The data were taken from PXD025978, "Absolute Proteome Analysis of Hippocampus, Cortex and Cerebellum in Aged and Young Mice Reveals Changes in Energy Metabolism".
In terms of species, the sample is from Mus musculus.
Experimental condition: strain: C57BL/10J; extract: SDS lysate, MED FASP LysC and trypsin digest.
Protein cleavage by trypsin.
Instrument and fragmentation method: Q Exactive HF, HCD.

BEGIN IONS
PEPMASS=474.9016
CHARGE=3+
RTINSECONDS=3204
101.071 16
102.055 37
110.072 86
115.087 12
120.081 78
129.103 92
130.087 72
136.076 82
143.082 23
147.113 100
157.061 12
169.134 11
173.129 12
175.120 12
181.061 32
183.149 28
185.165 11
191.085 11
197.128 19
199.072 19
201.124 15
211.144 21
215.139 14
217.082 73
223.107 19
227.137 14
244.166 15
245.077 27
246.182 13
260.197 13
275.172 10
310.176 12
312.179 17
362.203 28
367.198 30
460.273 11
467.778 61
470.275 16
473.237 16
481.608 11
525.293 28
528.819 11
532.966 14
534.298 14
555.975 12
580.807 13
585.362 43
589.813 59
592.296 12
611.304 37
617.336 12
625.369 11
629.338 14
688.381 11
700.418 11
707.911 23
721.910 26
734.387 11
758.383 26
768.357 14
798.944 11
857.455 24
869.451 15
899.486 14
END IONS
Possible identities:
#1 DEEDIRNAIGYK, probability 99%
Chemical formula: C60H95N17O23; Calculated monoisotopic mass: 1421.6787 Da; Intensity explained: 42%; Bonds covered: 6 of 11; Source protein: Nesprin-1 (Syne1, Q6ZWR6); Organism: Mus musculus; Precursor neutral mass: 1421.683 Da; Order not fixed by the main ion series: D1-E2, I5-I9
Peak assignments: {"immonium E": 102.055, "y1-H2O+": 129.103, "y1-NH3+": 130.087, "immonium Y": 136.076, "y1+": 147.113, "a2+": 217.082, "b2+": 245.077, "y2+": 310.176, "y3+": 367.198, "y8++": 467.778, "y9++": 525.293, "y5-NH3+": 534.298, "y10-H2O++": 580.807, "y10++": 589.813}
Likely interfering peptide: TRLEAYHTQTTPLVEYYRK, charge 5, m/z 474.65; its peaks: y4+ 629.338, b6+ 734.387, y5+ 758.383, y6+ 857.455